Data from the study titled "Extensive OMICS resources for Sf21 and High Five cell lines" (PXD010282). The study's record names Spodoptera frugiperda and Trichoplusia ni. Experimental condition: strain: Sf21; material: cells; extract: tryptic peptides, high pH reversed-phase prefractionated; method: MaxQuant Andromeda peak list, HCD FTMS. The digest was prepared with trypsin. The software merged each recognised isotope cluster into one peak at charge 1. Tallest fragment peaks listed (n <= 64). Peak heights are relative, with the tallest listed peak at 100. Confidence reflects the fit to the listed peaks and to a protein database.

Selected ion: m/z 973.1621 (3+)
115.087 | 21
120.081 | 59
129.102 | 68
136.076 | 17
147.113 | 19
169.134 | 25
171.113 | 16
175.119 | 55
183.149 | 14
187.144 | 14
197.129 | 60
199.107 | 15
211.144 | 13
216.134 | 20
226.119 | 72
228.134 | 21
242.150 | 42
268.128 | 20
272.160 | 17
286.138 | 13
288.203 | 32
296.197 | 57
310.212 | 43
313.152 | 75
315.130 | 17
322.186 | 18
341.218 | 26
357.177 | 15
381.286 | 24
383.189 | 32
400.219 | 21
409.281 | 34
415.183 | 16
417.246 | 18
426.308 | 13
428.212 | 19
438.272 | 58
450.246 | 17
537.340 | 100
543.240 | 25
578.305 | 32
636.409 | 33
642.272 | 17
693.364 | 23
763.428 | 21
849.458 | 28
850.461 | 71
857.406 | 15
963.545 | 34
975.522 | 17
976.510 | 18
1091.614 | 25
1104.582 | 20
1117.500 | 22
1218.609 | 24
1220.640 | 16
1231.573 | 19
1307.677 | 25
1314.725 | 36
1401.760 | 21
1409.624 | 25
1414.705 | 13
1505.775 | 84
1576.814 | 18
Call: SKPSQAEEMQLLAPTSEQISAIQQFR
Probability: 0.90
Intensity explained: 16%
Cleavages seen: 8 of 25
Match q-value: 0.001
Assigned peaks: 120.08 Imm-F, 175.12 y1, 199.11 b2-NH3, 216.13 b2, 322.19 y2, 383.19 b4-NH3, 400.22 b4, 450.25 y3, 578.31 y4, 849.46 y7, 857.41 b8